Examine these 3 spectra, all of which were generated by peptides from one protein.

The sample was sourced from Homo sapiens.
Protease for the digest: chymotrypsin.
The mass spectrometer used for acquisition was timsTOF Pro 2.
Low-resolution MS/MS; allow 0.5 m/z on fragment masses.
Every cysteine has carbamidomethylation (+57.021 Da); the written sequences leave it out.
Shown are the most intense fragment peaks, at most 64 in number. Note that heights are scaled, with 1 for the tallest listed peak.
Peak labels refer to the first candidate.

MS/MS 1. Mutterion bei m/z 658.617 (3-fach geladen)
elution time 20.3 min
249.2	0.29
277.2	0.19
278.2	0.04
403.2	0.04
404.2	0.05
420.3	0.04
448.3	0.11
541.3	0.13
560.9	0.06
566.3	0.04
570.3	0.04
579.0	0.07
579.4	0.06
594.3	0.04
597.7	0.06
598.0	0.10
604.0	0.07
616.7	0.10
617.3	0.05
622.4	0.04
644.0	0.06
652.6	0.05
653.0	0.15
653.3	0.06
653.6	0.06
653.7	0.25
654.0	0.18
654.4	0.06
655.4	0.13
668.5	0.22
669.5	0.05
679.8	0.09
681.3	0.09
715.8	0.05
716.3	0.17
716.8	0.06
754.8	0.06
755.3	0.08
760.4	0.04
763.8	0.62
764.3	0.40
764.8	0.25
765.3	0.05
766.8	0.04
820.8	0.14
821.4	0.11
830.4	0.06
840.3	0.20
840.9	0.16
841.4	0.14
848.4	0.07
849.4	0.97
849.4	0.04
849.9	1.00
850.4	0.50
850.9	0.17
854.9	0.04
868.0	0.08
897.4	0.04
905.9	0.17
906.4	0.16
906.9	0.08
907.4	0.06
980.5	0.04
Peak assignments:
404.2	y3 +HTF
541.3	y4 +H
830.4	y7 +SSD
679.8	y11++
763.8	y13++ +PA
820.8	y14++ +N
849.4	y15++ +G
905.9	y16++ +L
277.2	b2 +YL
448.3	b4 +GN
616.7	b11++
840.3	y15-H2O++
249.2	a2 or y2-H2O
653.0	precursor-H2O+++
Top candidate: YLGNPAEFHDSSDHHTF (secure)

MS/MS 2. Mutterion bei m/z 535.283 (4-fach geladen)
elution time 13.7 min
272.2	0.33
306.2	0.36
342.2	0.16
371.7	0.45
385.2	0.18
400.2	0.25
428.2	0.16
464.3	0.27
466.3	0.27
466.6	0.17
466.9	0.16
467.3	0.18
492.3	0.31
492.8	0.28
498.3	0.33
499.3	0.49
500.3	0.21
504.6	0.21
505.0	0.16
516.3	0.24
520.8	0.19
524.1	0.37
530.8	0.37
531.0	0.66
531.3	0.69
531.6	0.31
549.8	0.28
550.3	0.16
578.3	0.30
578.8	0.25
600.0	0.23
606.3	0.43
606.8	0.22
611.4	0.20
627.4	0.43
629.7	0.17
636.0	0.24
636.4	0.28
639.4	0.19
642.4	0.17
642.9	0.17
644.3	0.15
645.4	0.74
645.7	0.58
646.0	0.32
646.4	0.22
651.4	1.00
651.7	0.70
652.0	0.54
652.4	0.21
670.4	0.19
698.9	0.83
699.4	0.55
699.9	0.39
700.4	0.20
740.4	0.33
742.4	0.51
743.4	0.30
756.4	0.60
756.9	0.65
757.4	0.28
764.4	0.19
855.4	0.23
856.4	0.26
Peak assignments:
342.2	y2 +HW
498.3	y3 +R
611.4	y4 +I
740.4	y5 +E
855.4	y6 +D
549.8	y8++ +DK
606.3	y9++ +L
670.4	y10++ +K
698.9	y11++ +G
756.4	y12++ +D
272.2	b2 +RD
385.2	b3 +L
499.3	b4 +N
627.4	b5 +K
742.4	b6 +D
371.7	b6++
400.2	b7++ +G
464.3	b8++ +K
520.8	b9++ +L
578.3	b10++ +D
642.4	b11++ +K
764.4	b13++ +DE
645.7	b16+++ +IRH
531.0	precursor-H2O++++
500.3	b4 13C
743.4	b6 13C
Top candidate: RDLNKDGKLDKDEIRHW (secure)

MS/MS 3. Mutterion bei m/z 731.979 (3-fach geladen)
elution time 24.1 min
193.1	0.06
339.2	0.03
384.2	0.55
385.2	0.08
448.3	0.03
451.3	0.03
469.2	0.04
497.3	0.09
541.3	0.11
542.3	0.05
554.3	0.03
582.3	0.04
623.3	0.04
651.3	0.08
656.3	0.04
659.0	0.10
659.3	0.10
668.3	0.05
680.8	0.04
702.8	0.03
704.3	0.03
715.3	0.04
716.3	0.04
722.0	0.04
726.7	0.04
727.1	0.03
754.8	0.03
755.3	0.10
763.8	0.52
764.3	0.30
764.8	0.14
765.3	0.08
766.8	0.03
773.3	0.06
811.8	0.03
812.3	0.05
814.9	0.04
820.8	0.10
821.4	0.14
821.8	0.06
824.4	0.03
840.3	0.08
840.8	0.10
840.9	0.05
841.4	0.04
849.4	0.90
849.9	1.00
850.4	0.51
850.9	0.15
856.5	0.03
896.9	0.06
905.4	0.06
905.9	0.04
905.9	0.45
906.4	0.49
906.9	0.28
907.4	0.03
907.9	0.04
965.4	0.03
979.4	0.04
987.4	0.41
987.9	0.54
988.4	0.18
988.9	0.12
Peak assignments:
541.3	y4
656.3	y5 +D
715.3	y12++
763.8	y13++ +P
820.8	y14++ +N
849.4	y15++ +G
905.9	y16++ +L
987.9	y17++ +Y
659.0	y17+++
384.2	b3 +GYY
497.3	b4 +L
554.3	b5 +G
668.3	b6 +N
965.4	b9 +PAE
651.3	b6-NH3
193.1	a2
385.2	b3 13C
542.3	y4 13C
Top candidate: GYYLGNPAEFHDSSDHHTF (secure)

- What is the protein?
  Reticulocalbin-1 (RCN1, Q15293).

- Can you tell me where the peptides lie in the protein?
  GYYLGNPAEFHDSSDHHTF (146-164), YLGNPAEFHDSSDHHTF (148-164), RDLNKDGKLDKDEIRHW (256-272).

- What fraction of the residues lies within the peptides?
  A total of 36 of 331 residues (11%).